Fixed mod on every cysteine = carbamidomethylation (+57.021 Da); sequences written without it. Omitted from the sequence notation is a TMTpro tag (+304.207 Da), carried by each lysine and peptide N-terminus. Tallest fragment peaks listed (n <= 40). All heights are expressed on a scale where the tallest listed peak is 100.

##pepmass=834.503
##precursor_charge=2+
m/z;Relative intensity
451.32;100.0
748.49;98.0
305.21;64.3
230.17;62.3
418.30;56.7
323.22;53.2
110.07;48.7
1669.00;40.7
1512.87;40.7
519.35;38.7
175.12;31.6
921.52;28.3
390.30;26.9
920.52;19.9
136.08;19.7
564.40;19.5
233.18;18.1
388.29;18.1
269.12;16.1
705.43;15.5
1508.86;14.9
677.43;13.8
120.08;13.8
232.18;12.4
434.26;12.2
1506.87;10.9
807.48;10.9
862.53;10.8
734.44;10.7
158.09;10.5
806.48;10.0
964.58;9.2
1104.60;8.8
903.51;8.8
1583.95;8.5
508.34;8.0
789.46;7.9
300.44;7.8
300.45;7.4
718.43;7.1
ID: LTWTNPSIK (99%)
PTMs: only the fixed ones
Monoisotopic mass: 1666.9903 Da
Cleavages seen: 7 of 8
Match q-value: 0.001
Source protein: Interleukin-6 receptor subunit beta (IL6ST, P40189)
Position in protein: 242-250
Species: Homo sapiens
Observed mass: 1666.991 Da
Fragment assignments: 305.21 cleaved tag, 390.30 a(1), 418.30 b(1), 451.32 y(1), 519.35 b(2), 564.40 y(2), 677.43 a(3), 705.43 b(3), 748.49 y(4), 806.48 b(4), 862.53 y(5), 920.52 b(5), 1104.60 b(7)

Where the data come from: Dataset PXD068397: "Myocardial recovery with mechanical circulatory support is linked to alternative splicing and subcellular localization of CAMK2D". The sample analysed here came from Homo sapiens. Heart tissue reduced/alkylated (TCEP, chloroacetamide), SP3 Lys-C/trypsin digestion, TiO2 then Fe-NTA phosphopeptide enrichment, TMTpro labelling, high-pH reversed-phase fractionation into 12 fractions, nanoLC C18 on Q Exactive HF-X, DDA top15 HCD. Digestion was done with trypsin. Instrument for these spectra: Q Exactive HF-X. Multiply charged fragments may be listed at their singly charged m/z, since the data were charge-deconvoluted.